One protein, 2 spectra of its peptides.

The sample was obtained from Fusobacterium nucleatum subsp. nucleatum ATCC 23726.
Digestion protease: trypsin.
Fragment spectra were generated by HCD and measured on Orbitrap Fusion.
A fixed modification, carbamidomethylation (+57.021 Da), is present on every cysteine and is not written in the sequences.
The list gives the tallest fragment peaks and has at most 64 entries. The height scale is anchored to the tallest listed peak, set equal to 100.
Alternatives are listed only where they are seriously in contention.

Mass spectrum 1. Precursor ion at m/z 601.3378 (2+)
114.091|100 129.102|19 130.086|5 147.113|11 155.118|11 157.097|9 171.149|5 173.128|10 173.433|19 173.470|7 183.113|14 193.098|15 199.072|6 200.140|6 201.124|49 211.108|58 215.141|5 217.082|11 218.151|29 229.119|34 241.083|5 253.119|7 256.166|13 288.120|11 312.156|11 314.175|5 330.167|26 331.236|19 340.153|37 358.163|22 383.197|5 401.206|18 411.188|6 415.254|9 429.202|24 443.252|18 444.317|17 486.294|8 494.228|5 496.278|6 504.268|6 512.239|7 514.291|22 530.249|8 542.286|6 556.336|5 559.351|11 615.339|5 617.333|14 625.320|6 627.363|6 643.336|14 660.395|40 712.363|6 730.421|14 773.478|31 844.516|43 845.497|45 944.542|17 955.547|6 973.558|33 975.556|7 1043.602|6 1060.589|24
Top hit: (ac)-VSEALTDLIAK (probable)
Peak assignments:
114.091 a1
211.108 b2-H2O
201.124 a2
844.516 y8
660.395 y6
340.153 b3-H2O
229.119 b2
973.558 y9
773.478 y7
218.151 y2
330.167 a3
1060.589 y10
429.202 b4
358.163 b3
514.291 a5
331.236 y3
129.102 y1-H2O
401.206 a4
443.252 int LTDL
444.317 y4
643.336 b6
147.113 y1
559.351 y5
217.082 int SE
288.120 int SEA
625.320 b6-H2O
542.286 b5
411.188 b4-H2O
199.072 int SE-H2O
955.547 y9-H2O
200.140 y2-H2O
215.141 int LT
314.175 int EAL
130.086 y1-NH3
615.339 a6

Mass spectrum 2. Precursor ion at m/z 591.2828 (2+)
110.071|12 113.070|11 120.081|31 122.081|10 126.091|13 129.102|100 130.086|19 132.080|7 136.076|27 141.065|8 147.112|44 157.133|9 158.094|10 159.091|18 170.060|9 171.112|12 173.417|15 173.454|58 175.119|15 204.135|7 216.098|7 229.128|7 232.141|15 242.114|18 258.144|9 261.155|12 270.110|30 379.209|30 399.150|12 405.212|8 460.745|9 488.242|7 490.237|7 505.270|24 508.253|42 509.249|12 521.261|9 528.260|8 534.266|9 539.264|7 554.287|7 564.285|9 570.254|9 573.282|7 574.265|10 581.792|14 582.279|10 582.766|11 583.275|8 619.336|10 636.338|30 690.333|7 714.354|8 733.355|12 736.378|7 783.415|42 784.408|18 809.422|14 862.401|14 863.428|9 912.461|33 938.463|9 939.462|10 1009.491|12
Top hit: (+26)-NEEFKEFGR (probable)
Peak assignments:
508.253 y4
783.415 y6
912.461 y7
120.081 immonium F
270.110 b2
636.338 y5
379.209 y3
242.114 a2
175.119 y1
232.141 y2
399.150 b3
582.766 precursor-NH3^2
113.070 a1
582.279 precursor-H2O^2
158.094 y1-NH3
521.261 y8^2
141.065 b1
405.212 int EFK
490.237 y4-H2O

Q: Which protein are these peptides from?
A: Elongation factor Ts (tsf, Q8R600).

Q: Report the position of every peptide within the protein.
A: NEEFKEFGR (88-96), VSEALTDLIAK (124-134).

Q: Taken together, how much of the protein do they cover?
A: Of the 297 residues in the protein, the peptides cover 20, or 7%.